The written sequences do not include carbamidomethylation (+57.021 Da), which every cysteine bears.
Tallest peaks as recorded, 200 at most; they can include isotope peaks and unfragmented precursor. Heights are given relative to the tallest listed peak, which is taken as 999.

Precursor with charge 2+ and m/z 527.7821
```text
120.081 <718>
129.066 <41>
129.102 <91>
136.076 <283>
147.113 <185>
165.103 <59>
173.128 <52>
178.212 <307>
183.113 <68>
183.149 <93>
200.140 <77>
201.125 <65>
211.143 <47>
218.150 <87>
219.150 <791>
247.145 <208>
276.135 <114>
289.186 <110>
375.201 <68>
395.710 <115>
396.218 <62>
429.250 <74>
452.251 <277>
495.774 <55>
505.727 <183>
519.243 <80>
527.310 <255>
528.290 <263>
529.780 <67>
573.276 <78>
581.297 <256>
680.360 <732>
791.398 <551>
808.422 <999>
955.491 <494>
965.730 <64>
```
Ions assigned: 147.113 y1 +K, 218.150 y2 +A, 289.186 y3 +A, 452.251 y4 +Y, 581.297 y5 +E, 680.360 y6 +V, 808.422 y7 +Q, 955.491 y8 +F, 247.145 b2 +VF, 375.201 b3 +Q, 129.102 y1-H2O, 200.140 y2-H2O, 201.125 y2-NH3, 791.398 y7-NH3, 395.710 y7-H2O++, 219.150 a2, 276.135 int. FQ, 120.081 imm F, 136.076 imm Y
Candidates:
#1 VFQVEYAAK (99%)
Chemical formula: C50H75N11O14 | Theoretical neutral mass: 1053.5495 Da | Error: +0.1 ppm | Bonds covered: 8 of 8 | Precursor neutral mass: 1053.550 Da | Order not fixed by the main ion series: none

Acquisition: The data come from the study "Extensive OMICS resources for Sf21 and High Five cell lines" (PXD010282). The study's record names Spodoptera frugiperda and Trichoplusia ni. Sample details: strain: High Five; material: cells; extract: tryptic peptides, high pH reversed-phase prefractionated; method: MaxQuant Andromeda peak list, HCD FTMS. The sample was digested using trypsin. Note that fragments of known charge are reported as if singly charged.